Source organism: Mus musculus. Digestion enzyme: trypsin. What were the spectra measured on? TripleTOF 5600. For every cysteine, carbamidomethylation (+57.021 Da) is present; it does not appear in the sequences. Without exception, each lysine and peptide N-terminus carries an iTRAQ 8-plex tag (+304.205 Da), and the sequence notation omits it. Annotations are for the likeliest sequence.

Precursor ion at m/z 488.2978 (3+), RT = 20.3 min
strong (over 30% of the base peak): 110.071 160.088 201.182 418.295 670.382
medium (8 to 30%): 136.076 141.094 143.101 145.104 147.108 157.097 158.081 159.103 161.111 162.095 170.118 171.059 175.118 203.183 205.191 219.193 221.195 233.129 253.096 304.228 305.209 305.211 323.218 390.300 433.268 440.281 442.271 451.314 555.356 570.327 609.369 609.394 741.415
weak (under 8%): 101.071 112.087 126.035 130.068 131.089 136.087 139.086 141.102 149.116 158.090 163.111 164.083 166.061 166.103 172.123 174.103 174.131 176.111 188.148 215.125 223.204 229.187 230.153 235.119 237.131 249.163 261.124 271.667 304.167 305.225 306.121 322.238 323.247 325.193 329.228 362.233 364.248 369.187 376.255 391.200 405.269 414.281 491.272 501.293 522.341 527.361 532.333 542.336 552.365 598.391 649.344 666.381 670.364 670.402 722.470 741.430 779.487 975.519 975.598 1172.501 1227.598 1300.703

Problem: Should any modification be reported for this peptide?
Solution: Nope.

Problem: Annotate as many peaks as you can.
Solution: 451.314 [y1 +K], 609.394 [y3 +SA], 722.470 [y4 +L], 418.295 [b1 +L], 555.356 [b2 +H], 670.382 [b3 +D], 741.415 [b4 +A], 390.300 [a1], 527.361 [a2], 110.071 [imm H], 305.211 [whole tag]

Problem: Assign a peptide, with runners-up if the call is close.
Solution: LHDALSAK
How sure: 0.95